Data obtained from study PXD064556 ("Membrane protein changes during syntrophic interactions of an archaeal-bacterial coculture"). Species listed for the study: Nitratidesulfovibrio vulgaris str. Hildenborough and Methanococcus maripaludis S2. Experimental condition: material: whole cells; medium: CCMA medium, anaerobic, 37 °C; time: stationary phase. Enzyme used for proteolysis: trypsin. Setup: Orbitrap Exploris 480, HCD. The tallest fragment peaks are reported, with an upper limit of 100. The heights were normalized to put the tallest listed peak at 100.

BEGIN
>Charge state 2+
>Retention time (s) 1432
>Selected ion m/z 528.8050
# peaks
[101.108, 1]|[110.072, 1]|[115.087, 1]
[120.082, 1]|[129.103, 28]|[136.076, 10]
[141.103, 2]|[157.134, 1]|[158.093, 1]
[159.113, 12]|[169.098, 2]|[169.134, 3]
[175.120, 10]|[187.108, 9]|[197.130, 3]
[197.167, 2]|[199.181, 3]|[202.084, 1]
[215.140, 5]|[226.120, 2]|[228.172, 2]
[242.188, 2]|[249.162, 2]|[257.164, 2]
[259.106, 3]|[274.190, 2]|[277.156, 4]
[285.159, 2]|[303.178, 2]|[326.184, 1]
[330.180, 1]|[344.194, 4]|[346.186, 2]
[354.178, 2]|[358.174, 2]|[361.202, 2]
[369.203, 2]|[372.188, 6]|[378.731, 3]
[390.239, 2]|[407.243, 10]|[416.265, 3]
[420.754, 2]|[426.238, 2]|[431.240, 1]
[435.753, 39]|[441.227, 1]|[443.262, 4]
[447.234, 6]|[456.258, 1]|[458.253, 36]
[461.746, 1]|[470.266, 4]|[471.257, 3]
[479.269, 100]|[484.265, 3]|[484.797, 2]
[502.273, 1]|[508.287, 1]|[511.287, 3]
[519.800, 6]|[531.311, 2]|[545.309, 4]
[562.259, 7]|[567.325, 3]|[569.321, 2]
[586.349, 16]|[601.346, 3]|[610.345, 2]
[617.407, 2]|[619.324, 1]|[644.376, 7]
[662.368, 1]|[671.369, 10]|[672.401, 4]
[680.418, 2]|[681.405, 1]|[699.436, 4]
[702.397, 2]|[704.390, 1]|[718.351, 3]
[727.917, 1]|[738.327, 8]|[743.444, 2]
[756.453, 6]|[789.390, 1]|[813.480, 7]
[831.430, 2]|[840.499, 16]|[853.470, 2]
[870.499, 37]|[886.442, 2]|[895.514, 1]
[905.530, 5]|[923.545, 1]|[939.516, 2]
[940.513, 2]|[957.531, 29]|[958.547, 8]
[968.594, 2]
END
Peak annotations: 175.120: y1; 361.202: y2; 458.253: y3; 586.349: y4; 699.436: y5; 756.453: y6; 378.731: y6^2; 813.480: y7; 407.243: y7^2; 870.499: y8; 435.753: y8^2; 957.531: y9; 479.269: y9^2; 187.108: b2; 358.174: b5; 471.257: b6; 158.093: y1-NH3; 441.227: y3-NH3; 569.321: y4-NH3; 853.470: y8-NH3; 939.516: y9-H2O; 940.513: y9-NH3; 470.266: y9-H2O^2; 169.098: b2-H2O; 226.120: b3-H2O; 159.113: a2; 330.180: a5; 443.262: a6; 519.800: p-H2O^2; 202.084: int(SGG); 242.188: int(LK); 259.106: int(SGGG); 285.159: int(GGGL); 101.108: imm(K)
Best hit: VSGGGLKPWR
Probability: 99%
Modified residues: none
Molecular formula: C48H77N15O12
Theoretical neutral mass: 1055.5876 Da
Share of listed intensity explained: 62%
Organism: Nitratidesulfovibrio vulgaris
Peptide ends: one end was not made by the enzyme
Order taken from the database: none